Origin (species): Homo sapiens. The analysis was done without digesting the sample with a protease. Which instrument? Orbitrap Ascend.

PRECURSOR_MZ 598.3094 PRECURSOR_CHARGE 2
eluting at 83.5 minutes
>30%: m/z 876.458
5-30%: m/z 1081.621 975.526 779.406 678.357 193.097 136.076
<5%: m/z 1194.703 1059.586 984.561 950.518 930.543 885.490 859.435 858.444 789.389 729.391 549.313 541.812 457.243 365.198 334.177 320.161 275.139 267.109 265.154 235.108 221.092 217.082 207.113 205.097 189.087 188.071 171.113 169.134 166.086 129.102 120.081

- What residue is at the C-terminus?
  Phenylalanine [F].

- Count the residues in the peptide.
  The peptide is 10 residues long.

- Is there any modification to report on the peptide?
  Nope.

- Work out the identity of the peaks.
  [(166.086, "y1 +F"), (549.313, "y4 +NLR"), (678.357, "y5 +E"), (779.406, "y6 +T"), (876.458, "y7 +P"), (975.526, "y8 +V"), (221.092, "b2 +GY"), (320.161, "b3 +V"), (858.444, "y7-H2O"), (859.435, "y7-NH3"), (193.097, "a2"), (120.081, "Imm-F"), (136.076, "Imm-Y")]

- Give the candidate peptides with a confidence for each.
  GYVPTENLRF
Probability correct: 0.99

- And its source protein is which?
  ATP-binding cassette sub-family E member 1 (ABCE1, P61221), residues 315 to 324.

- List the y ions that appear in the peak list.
  y1, y4, y5, y6, y7 and y8.

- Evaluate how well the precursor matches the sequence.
  Taking 598.3089 as the calculated m/z, the error equals +0.8 ppm.

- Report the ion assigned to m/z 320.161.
  m/z 320.161 is identified as b3, representing the first 3 residues (GYV), charge 1+.